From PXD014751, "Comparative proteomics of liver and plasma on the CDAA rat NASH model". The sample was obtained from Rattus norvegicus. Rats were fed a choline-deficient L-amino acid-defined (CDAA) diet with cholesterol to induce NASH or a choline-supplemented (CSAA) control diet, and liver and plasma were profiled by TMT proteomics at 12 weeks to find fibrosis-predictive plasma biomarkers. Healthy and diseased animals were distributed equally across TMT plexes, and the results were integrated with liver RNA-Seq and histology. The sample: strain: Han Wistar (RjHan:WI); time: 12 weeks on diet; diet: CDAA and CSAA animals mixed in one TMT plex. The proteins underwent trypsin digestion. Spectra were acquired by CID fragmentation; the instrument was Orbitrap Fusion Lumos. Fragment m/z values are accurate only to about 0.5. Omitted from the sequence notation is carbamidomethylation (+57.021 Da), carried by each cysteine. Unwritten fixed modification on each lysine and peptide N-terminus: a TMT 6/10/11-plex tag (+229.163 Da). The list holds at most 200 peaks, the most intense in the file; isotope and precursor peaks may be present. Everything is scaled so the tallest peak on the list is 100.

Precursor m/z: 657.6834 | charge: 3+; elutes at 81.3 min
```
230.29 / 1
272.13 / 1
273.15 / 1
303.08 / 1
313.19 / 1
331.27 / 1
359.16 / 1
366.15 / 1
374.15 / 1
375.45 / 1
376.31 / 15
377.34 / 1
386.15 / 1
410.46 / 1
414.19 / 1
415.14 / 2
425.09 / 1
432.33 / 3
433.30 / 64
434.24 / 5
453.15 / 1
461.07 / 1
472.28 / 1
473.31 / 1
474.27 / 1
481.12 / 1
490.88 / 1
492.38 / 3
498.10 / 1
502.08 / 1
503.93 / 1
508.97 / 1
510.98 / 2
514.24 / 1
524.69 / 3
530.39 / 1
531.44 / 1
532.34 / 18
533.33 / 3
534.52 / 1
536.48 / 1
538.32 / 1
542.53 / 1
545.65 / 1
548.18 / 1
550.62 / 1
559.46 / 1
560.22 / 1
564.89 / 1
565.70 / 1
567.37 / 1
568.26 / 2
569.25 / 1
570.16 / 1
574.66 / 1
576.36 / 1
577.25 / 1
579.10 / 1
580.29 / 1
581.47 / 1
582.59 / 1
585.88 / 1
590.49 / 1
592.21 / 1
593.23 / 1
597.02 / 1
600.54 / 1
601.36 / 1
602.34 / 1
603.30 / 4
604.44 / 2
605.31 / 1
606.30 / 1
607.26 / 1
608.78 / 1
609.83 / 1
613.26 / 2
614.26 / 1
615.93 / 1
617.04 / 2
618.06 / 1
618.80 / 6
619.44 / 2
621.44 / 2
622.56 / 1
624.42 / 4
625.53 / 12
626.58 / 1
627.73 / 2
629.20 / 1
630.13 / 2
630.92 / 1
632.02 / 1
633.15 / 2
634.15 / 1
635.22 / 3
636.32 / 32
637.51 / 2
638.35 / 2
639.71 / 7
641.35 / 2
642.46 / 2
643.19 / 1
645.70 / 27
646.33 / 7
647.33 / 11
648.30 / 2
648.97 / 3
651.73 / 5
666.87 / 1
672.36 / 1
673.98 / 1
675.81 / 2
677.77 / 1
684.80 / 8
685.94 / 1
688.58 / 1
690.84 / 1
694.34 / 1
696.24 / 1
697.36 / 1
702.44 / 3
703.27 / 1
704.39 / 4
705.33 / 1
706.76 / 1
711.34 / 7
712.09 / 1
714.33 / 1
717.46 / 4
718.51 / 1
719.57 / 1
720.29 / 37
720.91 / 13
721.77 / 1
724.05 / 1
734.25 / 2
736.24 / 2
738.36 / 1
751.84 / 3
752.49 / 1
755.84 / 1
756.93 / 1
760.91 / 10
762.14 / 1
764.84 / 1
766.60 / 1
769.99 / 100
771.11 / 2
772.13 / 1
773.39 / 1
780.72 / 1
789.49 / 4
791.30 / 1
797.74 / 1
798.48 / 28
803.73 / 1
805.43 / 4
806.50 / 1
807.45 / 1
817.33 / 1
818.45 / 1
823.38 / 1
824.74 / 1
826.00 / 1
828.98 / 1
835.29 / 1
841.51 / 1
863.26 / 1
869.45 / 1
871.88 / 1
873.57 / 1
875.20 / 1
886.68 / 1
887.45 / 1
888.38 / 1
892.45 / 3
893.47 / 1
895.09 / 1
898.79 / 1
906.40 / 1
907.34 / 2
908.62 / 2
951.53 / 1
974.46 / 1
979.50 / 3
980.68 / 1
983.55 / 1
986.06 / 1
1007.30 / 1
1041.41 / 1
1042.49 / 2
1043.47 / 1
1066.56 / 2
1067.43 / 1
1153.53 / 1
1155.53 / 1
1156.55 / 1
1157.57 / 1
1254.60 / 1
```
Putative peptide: GTGSTATSSSSTGGAVGK - almost certain
Mods: only the fixed ones | Elemental formula: C74[13C]8H141N21[15N]2O32 | Calculated monoisotopic mass: 1970.0322 Da | Precursor mass error: -1.9 ppm | Explained intensity: 58% | Cleavages seen: 8 of 17 | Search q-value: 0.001 | Peptide ends: one end was not made by the enzyme | Residues whose order the peaks leave open: G1-A6, S10-T12, A15-V16
Marked peaks:
m/z 769.99: b16^2
m/z 433.30: y2
m/z 720.29: b15^2 or y14^2
m/z 798.48: b17^2
m/z 532.34: y3 or b4
m/z 376.31: y1
m/z 625.53: y12-H2O^2
m/z 647.33: b13-H2O^2
m/z 760.91: b16-H2O^2
m/z 684.80: b14^2
m/z 618.80: b12-H2O^2
m/z 434.24: y2 13C
m/z 717.46: y6
m/z 704.39: b6
m/z 789.49: b17-H2O^2
m/z 805.43: b7
m/z 603.30: y4
m/z 979.50: b9
m/z 892.45: b8
m/z 675.81: b14-H2O^2
m/z 627.73: b12^2
m/z 718.51: y6 13C
m/z 806.50: b7 13C
m/z 377.34: y1 13C
m/z 980.68: b9 13C
m/z 893.47: b8 13C
m/z 705.33: b6 13C